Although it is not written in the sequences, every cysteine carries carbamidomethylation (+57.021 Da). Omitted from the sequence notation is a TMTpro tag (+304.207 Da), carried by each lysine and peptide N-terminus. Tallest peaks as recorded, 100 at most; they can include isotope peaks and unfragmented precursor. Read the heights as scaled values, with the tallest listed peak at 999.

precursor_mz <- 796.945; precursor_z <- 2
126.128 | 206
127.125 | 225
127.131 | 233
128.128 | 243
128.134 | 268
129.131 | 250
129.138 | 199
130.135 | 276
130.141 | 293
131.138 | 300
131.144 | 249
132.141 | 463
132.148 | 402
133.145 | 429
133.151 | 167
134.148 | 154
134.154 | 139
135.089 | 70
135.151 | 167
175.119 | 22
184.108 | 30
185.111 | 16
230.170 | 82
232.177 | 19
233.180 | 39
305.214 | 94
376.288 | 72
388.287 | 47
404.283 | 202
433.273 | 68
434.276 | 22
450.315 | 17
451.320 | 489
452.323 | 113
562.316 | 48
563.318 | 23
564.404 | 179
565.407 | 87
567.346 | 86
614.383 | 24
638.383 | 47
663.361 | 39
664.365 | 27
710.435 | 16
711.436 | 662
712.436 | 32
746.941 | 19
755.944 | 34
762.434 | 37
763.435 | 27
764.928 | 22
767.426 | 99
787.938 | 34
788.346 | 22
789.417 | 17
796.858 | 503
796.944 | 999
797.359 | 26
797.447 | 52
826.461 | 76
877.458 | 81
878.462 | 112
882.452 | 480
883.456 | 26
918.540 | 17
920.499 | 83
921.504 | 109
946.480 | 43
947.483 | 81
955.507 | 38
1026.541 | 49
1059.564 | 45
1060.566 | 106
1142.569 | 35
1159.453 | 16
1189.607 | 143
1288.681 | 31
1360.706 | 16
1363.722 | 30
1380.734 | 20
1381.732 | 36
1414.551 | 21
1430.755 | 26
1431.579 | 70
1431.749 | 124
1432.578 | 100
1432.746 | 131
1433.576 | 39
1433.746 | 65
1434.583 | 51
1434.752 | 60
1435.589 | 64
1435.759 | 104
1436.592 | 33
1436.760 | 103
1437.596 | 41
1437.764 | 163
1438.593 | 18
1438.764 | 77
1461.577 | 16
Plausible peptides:
1. VYAEDPYK [99%]
Modified residues: only the fixed ones
Molecular formula: C62[13C]14H115N11[15N]4O21
Bond coverage: 7 of 7
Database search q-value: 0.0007
Organism: Mus musculus
Peak assignments: 126.128: reporter ion | 127.125: reporter ion | 127.131: reporter ion | 128.128: reporter ion | 128.134: reporter ion | 129.131: reporter ion | 129.138: reporter ion | 130.135: reporter ion | 130.141: reporter ion | 131.138: reporter ion | 131.144: reporter ion | 132.141: reporter ion | 132.148: reporter ion | 133.145: reporter ion | 133.151: reporter ion | 134.148: reporter ion | 134.154: reporter ion | 135.151: reporter ion | 305.214: intact tag | 376.288: a1 | 404.283: b1 | 451.320: y1 | 452.323: y1 M+1 | 567.346: b2 | 614.383: y2 | 638.383: b3 | 711.436: y3 | 712.436: y3 M+1 | 767.426: b4 | 787.938: parent-18(2+) | 796.944: parent(2+) | 797.447: parent(2+) M+1 | 826.461: y4 | 882.452: b5 | 883.456: b5 M+1 | 955.507: y5 | 1026.541: y6 | 1142.569: b7 | 1189.607: y7

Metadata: The biological material was derived from Mus musculus. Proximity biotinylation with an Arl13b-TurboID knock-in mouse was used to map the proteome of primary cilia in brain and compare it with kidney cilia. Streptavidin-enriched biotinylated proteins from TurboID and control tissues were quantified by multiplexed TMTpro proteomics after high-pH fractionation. Sample conditions: extract: streptavidin-enriched biotinylated proteins; fraction: fraction 4. Proteins were proteolysed with trypsin. The experiment used HCD for fragmentation.